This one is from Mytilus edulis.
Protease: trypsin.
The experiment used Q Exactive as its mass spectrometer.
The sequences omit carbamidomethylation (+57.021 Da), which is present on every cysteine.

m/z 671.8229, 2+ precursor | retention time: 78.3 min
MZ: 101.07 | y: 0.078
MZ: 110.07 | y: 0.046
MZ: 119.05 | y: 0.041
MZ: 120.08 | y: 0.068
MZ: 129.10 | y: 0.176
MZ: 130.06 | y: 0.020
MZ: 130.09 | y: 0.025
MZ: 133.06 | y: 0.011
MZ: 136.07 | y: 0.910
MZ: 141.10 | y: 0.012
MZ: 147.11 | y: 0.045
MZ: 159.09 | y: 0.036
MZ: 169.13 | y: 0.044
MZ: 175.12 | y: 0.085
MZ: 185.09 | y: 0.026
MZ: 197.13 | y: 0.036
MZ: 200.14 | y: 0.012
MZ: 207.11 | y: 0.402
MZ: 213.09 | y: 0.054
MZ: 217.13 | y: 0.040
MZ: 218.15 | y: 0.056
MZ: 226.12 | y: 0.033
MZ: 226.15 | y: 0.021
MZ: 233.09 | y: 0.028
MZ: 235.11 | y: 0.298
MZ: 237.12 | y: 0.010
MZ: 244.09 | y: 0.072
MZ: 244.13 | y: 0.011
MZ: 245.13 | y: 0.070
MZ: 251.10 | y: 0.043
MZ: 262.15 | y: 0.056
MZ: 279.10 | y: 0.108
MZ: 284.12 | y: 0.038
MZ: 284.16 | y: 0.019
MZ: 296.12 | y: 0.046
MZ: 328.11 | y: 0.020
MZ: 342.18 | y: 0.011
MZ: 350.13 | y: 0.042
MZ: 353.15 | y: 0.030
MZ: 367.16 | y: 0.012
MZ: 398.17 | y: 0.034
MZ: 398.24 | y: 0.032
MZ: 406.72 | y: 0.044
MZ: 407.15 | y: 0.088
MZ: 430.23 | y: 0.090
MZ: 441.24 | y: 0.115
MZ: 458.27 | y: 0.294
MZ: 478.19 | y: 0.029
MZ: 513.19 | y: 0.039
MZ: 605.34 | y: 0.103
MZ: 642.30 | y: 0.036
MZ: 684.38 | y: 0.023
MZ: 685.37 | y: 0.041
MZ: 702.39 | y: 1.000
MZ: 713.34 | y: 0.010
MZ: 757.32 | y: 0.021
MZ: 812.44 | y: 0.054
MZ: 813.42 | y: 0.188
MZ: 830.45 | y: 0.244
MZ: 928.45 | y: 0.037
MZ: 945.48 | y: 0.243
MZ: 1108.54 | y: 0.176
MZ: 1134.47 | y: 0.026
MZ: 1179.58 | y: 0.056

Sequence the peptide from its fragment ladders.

Precursor neutral mass is 1341.631 Da (m/z 671.8229, charge state 2+).

With water plus a proton (19.018) as the starting point, the y ladder from the C-terminus reads:
y1 175.12: +156.10 = R
y2 262.15: +87.03 = S
y4 458.27: +196.12 = a mass that would fit P + V
y5 605.34: +147.07 = F
y6 702.39: +97.05 = P
y7 830.45: +128.06 = Q
y8 945.48: +115.03 = D
y9 1108.54: +163.06 = Y
y10 1179.58: +71.04 = A
MH+ exceeds the last y ion by 163.06, corresponding to Y

The b ladder begins at 1.007 (a proton) and is read from the N-terminus:
b2 235.11: +234.10 = a mass that would fit A + Y, or F + S, or H + P
b3 398.17: +163.06 = Y
b4 513.19: +115.02 = D

Result: YAYDQPF[gap 196.12]SR, incomplete where a mass is shown.

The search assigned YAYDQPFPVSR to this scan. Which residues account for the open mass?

- PV: calculated 196.121, observed 196.12
Whole peptide: calculated 1341.635 Da, measured 1341.631.

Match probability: 0.99
Peak annotations: y1 (175.12); y2 (262.15); y4 (458.27); y5 (605.34); y6 (702.39); y7 (830.45); y8 (945.48); y9 (1108.54); y10 (1179.58); b2 (235.11); b3 (398.17); b4 (513.19); y2-NH3 (245.13); y4-NH3 (441.24); y6-H2O (684.38); y6-NH3 (685.37); y7-H2O (812.44); y7-NH3 (813.42); y7-H2O^2+ (406.72); y8-NH3 (928.45); a2 (207.11); int PV-CO (169.13); int PV (197.13); int QP (226.12); int DQ (244.09); int YD-CO (251.10); int YD (279.10); int PVS (284.16); int PFP (342.18); int AYD (350.13); int YDQ (407.15); int AYDQ (478.19); immonium Q (101.07); immonium F (120.08); immonium Y (136.07)